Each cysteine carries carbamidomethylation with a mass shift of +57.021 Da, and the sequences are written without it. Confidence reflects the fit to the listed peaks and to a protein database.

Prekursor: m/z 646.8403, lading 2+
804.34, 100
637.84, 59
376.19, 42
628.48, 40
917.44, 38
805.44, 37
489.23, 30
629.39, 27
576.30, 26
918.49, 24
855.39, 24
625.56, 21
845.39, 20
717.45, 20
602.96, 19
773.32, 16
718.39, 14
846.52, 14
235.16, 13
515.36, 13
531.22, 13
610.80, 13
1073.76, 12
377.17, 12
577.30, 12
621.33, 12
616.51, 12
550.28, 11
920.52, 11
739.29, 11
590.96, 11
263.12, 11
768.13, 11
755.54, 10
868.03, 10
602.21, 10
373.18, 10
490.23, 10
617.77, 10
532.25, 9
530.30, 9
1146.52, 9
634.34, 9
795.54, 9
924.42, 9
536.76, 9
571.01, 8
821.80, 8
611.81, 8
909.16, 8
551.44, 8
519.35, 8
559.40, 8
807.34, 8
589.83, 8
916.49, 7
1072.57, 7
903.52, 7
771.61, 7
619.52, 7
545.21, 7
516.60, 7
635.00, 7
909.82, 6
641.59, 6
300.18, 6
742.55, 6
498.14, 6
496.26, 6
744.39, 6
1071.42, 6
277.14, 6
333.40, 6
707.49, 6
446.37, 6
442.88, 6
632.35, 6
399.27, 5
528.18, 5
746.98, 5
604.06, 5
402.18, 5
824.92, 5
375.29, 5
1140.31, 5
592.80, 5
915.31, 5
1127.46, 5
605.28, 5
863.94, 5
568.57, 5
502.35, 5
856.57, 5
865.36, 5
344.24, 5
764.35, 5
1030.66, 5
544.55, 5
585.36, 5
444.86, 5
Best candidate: DFLISPSGTEVK - confident, 99%
Mods: none
Monoisotopic mass: 1291.6660 Da
Precursor error: +0.0 ppm
Share of listed intensity explained: 36%
Protein: protein-disulfide reductase (KP509_32G016200, A0A8T2QR32)
Residues: 199-210
Organism: Ceratopteris richardii
Residues the ladder does not order: D1-F2, P6-T9, E10-V11
Assigned peaks: 235.16: a2, 263.12: b2, 375.29: y3, 376.19: b3, 377.17: b3 iso1, 489.23: b4, 490.23: b4 iso1, 576.30: b5, 577.30: b5 iso1, 637.84: p-H2O^2+, 717.45: y7, 804.34: y8, 805.44: y8 iso1, 917.44: y9, 1030.66: y10, 1146.52: b11

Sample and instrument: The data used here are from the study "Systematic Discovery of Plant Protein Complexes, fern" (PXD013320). The biological source of the sample is Ceratopteris richardii. Proteins were cut into peptides with trypsin. The spectra were recorded on Orbitrap Fusion. Fragment m/z values are accurate only to about 0.5.